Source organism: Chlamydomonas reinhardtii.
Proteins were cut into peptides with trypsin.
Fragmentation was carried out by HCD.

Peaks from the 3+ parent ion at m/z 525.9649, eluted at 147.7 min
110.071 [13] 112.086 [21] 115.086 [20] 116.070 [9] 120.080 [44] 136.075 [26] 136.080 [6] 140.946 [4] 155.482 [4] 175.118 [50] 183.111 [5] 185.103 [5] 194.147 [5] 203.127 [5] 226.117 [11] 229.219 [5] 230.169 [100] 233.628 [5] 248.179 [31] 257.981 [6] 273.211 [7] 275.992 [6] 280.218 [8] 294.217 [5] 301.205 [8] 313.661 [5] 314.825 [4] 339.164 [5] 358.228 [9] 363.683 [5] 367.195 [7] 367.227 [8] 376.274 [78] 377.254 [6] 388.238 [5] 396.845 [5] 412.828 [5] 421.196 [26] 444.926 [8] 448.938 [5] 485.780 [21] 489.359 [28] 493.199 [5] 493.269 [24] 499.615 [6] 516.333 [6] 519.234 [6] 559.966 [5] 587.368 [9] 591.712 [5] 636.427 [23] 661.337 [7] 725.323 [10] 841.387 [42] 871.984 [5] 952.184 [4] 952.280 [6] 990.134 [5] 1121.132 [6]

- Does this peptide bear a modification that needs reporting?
  Yes, the peptide carries a TMT 6/10/11-plex tag on the N-terminus and a TMT 6/10/11-plex tag on K9.

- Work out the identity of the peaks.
  imm H (110.071) | imm F (120.080) | intact tag (230.169) | b4^2 (363.683) | b1 (367.227) | y1 (376.274) | b5^2 (421.196) | y2 (489.359) | y3 (636.427) | b5 (841.387)

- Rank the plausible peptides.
  (+229.16)-HTEEDVFLK(+229.16) - confident, 99%

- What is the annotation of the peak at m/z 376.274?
  m/z 376.274 is y1: the last residue (K), charge 1+.

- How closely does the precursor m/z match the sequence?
  Theory gives m/z 525.9643; the error is then +1.2 ppm.